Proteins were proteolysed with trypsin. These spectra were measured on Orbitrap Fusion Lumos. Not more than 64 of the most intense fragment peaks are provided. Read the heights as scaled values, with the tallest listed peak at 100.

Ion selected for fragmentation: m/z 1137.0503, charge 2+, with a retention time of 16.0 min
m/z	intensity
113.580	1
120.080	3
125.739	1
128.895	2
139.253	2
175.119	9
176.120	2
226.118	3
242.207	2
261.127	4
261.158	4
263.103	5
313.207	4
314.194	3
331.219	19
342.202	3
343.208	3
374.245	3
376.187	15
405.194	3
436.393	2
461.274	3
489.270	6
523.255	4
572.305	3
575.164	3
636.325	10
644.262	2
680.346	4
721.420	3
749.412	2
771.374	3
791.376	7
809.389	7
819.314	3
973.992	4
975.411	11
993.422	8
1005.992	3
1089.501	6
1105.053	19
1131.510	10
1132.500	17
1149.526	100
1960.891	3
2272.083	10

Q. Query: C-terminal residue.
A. Arginine (R).

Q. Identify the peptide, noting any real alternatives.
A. FDLIFLM(ox)LDPQDEAYDRR (prob. 99%)

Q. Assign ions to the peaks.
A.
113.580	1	n/a
120.080	3	immonium F
125.739	1	n/a
128.895	2	n/a
139.253	2	n/a
175.119	9	y(1)
176.120	2	n/a
226.118	3	int PQ
242.207	2	n/a
261.127	4	int LM(ox)
261.158	4	int IF
263.103	5	b(2)
313.207	4	y(2)-H2O
314.194	3	y(2)-NH3
331.219	19	y(2)
342.202	3	int DLI
343.208	3	n/a
374.245	3	int LIF
376.187	15	b(3)
405.194	3	n/a
436.393	2	n/a
461.274	3	a(4)
489.270	6	b(4)
523.255	4	n/a
572.305	3	n/a
575.164	3	n/a
636.325	10	n/a
644.262	2	n/a
680.346	4	y(5)
721.420	3	n/a
749.412	2	b(6)
771.374	3	n/a
791.376	7	y(6)-H2O
809.389	7	y(6)
819.314	3	n/a
973.992	4	n/a
975.411	11	n/a
993.422	8	n/a
1005.992	3	y(16)^2
1089.501	6	n/a
1105.053	19	p-CH4SO^2
1131.510	10	y(9)-H2O
1132.500	17	y(9)-NH3
1149.526	100	y(9)
1960.891	3	n/a
2272.083	10	n/a

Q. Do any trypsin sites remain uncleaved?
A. The enzyme failed to cut after R17, giving a count of 1.

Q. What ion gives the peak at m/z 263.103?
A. The identity of the m/z 263.103 peak is b(2): the first 2 residues (FD), charge 1+.

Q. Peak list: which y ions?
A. y1, y2, y5, y6, y9 and y16.